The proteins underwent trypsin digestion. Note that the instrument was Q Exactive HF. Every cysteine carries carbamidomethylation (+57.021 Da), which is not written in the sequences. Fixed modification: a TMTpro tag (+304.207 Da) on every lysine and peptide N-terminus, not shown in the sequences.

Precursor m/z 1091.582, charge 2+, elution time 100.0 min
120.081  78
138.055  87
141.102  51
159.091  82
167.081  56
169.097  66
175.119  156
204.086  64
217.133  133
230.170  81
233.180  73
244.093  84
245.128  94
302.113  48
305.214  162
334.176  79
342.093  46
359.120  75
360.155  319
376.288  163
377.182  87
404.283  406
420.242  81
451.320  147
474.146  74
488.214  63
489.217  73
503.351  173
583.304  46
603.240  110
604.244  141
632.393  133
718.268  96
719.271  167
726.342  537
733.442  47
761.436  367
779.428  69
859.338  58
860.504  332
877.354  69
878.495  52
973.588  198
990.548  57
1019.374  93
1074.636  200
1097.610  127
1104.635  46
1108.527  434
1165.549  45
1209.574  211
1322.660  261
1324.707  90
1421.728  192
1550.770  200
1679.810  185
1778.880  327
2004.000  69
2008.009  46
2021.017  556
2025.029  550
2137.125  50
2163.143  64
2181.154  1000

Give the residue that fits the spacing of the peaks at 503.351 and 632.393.
The gap amounts to 129.042; the matching residue is glutamate (E) at residue mass 129.043.

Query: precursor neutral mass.
2181.149 Da, the result of (m/z minus 1.00728) times 2.

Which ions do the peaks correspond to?
175.119: y1
726.342: y5
1108.527: y9
1209.574: y10
1322.660: y11
1421.728: y12
1550.770: y13
1679.810: y14
1778.880: y15
404.283: b1
503.351: b2
632.393: b3
761.436: b4
860.504: b5
973.588: b6
1074.636: b7
376.288: a1
733.442: a4
120.081: F immonium
305.214: cleaved tag

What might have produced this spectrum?
VVEEVLTPLGDCFMLR [firm]

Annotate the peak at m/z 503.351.
What appears at m/z 503.351 is b2, namely the first 2 residues (VV), charge 1+.

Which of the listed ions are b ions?
b1, b2, b3, b4, b5, b6 and b7.